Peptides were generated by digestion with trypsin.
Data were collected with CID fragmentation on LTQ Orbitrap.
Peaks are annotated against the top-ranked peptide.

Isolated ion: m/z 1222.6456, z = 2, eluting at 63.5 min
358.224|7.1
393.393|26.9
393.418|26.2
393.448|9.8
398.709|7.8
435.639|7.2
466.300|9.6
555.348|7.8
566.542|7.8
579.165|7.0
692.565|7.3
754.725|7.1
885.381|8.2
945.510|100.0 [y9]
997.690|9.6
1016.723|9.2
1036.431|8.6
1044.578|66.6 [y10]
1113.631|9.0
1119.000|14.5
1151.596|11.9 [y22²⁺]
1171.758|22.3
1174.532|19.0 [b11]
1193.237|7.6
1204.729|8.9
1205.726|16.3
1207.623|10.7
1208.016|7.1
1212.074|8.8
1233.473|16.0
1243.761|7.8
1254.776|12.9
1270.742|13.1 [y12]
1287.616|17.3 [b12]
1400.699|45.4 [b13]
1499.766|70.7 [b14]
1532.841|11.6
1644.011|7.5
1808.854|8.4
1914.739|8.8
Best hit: (+43.01)-VFDGELQEGGVLIVPQNFAVAAK (confidence 35%) or another sequence or form (confidence 65%)